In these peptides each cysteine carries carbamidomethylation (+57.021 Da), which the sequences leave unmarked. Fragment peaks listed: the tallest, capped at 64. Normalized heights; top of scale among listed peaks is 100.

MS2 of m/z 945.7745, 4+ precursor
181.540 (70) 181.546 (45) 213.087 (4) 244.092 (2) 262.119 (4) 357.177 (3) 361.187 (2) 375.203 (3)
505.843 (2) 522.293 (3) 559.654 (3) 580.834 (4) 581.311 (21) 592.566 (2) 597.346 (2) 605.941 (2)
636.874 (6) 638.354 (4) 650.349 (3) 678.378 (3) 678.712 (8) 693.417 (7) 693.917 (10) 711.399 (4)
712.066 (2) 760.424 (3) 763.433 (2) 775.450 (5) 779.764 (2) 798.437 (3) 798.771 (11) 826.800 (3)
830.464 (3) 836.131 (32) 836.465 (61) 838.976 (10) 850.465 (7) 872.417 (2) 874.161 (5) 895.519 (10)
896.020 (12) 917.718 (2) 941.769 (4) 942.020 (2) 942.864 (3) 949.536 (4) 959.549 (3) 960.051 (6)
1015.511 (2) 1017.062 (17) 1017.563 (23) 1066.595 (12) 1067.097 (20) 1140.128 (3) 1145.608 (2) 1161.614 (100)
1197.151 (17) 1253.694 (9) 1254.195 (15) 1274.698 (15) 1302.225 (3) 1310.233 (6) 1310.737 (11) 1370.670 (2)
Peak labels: 1161.614 y10; 836.465 b22+++ isotope; 836.131 b22+++; 1017.563 b18++ isotope; 581.311 y10++; 1067.097 b19++ isotope; 1197.151 b21++; 1017.062 b18++; 1254.195 b22++ isotope; 1274.698 y11; 1066.595 b19++; 896.020 b16++ isotope; 1310.737 b23++ isotope; 838.976 b15++; 693.917 b13++ isotope; 895.519 b16++; 1253.694 b22++; 850.465 y7; 693.417 b13++; 960.051 b17++ isotope; 636.874 b12++; 1310.233 b23++; 262.119 FN internal; 949.536 y8; 213.087 PD internal; 711.399 b19+++; 1140.128 b20++; 375.203 FNL internal; 650.349 y5; 760.424 b20+++; 357.177 LQD internal; 798.437 b21+++; 559.654 b15+++; 959.549 b17++; 830.464 b15-NH3++; 522.293 y4; 678.378 b18+++; 763.433 y6; 361.187 VFN internal; 244.092 QD internal; 597.346 b16+++
Best candidate: VATGKLPINHQIIYQLQDVFNLLPDVSLQEFVK
Confidence: very strong
Also possible: none close
Modified residues: none
Molecular formula: C176H279N43O49
Bond coverage: 16 of 32
Taxon: Homo sapiens
Precursor neutral mass: 3779.069 Da

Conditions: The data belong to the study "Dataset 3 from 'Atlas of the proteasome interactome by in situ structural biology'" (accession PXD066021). Species sampled: Homo sapiens. Sample details: strain: HCT116; material: cells; genotype: RPN11 biotin-TEV tagged knock-in; treatment: in situ SDA UV crosslinking. The digestion used trypsin. Recorded on Orbitrap Eclipse.